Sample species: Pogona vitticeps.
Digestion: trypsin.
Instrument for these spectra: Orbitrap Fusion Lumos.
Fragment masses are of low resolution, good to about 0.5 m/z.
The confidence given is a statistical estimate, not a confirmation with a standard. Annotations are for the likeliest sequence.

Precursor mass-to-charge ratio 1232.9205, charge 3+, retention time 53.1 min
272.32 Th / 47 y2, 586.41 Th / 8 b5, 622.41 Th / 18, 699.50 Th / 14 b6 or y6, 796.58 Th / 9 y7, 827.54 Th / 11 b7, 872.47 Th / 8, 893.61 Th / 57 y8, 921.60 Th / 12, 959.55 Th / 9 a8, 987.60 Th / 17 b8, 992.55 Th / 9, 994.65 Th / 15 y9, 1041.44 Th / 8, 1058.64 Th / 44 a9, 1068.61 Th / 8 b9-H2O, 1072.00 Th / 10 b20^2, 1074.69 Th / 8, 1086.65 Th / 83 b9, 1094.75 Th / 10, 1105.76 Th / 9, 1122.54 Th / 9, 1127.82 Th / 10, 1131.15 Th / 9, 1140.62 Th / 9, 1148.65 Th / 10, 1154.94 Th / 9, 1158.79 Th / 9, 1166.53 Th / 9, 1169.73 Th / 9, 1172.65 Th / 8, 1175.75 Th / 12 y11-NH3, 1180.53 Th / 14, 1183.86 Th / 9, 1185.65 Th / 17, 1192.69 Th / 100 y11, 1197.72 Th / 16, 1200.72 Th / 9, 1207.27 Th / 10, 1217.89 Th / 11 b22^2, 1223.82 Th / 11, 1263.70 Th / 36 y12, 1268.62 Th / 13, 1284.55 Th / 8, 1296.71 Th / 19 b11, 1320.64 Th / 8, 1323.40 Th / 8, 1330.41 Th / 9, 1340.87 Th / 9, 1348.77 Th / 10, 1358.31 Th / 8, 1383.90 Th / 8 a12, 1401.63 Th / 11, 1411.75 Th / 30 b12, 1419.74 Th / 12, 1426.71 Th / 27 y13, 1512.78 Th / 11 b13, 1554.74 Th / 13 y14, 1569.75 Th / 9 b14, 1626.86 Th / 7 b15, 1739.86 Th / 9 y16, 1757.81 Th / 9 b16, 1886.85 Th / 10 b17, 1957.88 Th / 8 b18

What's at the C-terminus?
Arginine (R).

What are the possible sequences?
NRSEVIQC(cam)VPLDTGGMEAGQQYAPTTPPNTPDPR, 99%

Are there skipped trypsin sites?
1 (after R2).